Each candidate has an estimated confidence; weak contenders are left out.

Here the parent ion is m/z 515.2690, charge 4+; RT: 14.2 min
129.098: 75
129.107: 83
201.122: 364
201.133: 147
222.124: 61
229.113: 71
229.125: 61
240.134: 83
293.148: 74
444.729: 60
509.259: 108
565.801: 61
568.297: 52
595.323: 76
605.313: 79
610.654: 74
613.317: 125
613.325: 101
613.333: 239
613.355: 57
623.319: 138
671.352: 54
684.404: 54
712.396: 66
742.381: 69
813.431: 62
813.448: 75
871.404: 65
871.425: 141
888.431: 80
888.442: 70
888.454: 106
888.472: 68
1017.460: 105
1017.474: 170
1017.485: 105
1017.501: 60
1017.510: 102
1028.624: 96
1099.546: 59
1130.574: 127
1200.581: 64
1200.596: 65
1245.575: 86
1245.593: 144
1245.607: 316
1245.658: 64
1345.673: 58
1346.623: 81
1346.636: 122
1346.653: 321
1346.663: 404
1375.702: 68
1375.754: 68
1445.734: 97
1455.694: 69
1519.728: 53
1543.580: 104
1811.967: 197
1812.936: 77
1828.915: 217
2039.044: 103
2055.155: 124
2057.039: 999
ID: DLQKQVTDLEAEREQKQ, 90%
Modifications: none
Molecular formula: C85H144N26O33
Monoisotopic mass: 2057.0389 Da
Mass error: +3.9 ppm
Bond coverage: 7 of 16
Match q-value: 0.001
Taxon: Homo sapiens
Stretches of unproven order: D1-L2, Q3-Q5, A11-Q17
Peak identities:
  888.454 y7
  444.729 y7^2
  1017.501 y8
  509.259 y8^2
  1130.574 y9
  565.801 y9^2
  1245.607 y10
  623.319 y10^2
  1346.653 y11
  1445.734 y12
  610.654 y15^3
  229.113 b2
  613.333 b5
  712.396 b6
  813.448 b7
  671.352 y5-NH3
  871.425 y7-NH3
  1811.967 y15-H2O
  1812.936 y15-NH3
  595.323 b5-H2O
  201.122 a2
  684.404 a6

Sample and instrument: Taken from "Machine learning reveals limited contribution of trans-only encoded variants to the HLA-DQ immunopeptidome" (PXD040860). Sample source (organism): Homo sapiens. Recorded for this sample: run type: fraction series; strain: IHW09023; material: HLA-homozygous B lymphoblastoid cells; medium: RPMI with 15% fetal bovine serum and sodium pyruvate; extract: HLA-DQ-bound peptides (SPVL3 antibody affinity eluate); fraction: RP-HPLC fraction 19. There was no protease digestion in this experiment. Spectrometer: TripleTOF 5600.